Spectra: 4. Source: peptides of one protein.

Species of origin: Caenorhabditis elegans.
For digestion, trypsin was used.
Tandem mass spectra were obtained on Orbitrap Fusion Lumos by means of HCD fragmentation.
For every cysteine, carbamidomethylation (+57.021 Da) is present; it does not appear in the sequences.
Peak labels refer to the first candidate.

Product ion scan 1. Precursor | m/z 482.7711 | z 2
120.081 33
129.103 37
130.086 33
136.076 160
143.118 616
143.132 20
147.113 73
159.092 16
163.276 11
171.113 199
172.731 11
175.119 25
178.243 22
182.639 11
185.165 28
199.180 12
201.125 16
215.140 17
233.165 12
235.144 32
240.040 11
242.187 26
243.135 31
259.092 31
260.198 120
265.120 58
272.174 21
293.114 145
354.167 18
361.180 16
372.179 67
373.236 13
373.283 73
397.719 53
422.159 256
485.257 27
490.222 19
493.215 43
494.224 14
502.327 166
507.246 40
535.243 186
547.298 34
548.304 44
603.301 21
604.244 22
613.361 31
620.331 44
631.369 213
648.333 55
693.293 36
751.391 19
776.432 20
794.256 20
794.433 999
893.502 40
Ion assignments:
147.11: y1
260.20: y2
373.28: y3
502.33: y4
631.37: y5
794.43: y6
397.72: y6++
893.50: y7
171.11: b2
129.10: y1-H2O
130.09: y1-NH3
242.19: y2-H2O
613.36: y5-H2O
143.12: a2
215.14: int EL-CO
243.14: int EL
259.09: int EE
265.12: int YE-CO
293.11: int YE
354.17: int EEL-H2O
372.18: int EEL
422.16: int YEE
535.24: int YEEL
136.08: Imm-Y
Interpretation: AVYEELLK
Est. probability: 99%

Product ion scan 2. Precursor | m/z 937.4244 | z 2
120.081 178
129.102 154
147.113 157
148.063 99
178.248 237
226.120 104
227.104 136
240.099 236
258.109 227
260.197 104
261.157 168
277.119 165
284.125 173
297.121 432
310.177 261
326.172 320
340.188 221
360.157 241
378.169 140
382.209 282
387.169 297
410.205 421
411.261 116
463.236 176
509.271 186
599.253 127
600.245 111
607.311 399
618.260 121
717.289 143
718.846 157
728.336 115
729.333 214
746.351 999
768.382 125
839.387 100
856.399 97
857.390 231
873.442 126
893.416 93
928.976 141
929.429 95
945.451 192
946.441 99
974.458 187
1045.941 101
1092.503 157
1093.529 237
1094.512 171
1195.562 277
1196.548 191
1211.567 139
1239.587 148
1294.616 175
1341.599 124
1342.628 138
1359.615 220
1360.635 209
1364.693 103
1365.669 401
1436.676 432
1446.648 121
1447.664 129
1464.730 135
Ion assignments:
147.11: y1
261.16: y2
463.24: y4
746.35: y7
945.45: y9
1239.59: y11
258.11: b2
129.10: y1-H2O
728.34: y7-H2O
729.33: y7-NH3
856.40: y8-H2O
857.39: y8-NH3
240.10: b2-H2O
387.17: b3-H2O
284.13: int PGE
360.16: int FET-H2O
378.17: int FET
600.25: int PGEMAN
120.08: Imm-F
Interpretation: EQFETFFAQPGEMANK
Est. probability: 99%

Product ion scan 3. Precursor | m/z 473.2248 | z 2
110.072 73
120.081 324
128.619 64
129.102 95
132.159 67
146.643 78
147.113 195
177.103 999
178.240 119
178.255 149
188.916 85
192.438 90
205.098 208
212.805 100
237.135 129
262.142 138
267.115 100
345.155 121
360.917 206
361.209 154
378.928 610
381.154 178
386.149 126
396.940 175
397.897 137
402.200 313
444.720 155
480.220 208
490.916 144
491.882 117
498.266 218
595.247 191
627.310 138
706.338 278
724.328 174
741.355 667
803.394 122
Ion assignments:
147.11: y1
262.14: y2
361.21: y3
498.27: y4
627.31: y5
741.36: y6
444.72: y7++
205.10: b2
129.10: y1-H2O
724.33: y6-NH3
177.10: a2
237.14: int HV
381.15: int NEH
480.22: int NEHV
110.07: Imm-H
120.08: Imm-F
Interpretation: GFNEHVDK
Est. probability: 99%

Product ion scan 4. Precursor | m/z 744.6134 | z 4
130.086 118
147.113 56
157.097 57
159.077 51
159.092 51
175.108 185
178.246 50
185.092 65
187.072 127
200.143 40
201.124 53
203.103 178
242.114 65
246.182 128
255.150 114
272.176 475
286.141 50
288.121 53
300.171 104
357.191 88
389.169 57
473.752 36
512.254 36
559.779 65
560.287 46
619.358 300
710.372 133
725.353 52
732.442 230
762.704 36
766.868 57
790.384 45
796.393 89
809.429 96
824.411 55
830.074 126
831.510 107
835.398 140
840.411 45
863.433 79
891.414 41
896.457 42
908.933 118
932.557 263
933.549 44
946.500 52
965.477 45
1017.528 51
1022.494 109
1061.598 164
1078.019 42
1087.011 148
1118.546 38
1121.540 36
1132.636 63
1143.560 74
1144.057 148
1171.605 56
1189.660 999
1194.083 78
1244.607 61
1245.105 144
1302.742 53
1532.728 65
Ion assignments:
147.11: y1
246.18: y2
710.37: y6
946.50: y8
473.75: y8++
1118.55: y10
559.78: y10++
1532.73: y14
766.87: y14++
835.40: y15++
908.93: y16++
965.48: y17++
1022.49: y18++
1087.01: y19++
1143.56: y20++
762.70: y20+++
1194.08: y21++
796.39: y21+++
1244.61: y22++
830.07: y22+++
203.10: b2
389.17: b4
130.09: y1-NH3
1078.02: y19-H2O++
185.09: b2-H2O
242.11: b3-H2O
863.43: b16-NH3++
175.11: a2
286.14: int GEV
288.12: int TGE
1144.06: y20++ M+1
1245.11: y22++ M+1
Interpretation: TTGEVTTLENLFHGLEDGDHVTFSEVK
Est. probability: 99%

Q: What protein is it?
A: E1 ubiquitin-activating enzyme (uba-1, Q27481).

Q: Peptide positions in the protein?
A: TTGEVTTLENLFHGLEDGDHVTFSEVK (280-306), EQFETFFAQPGEMANK (699-714), GFNEHVDK (721-728), AVYEELLK (1073-1080).

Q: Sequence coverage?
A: The peptides cover 59 of the 1113 residues, i.e. 5%.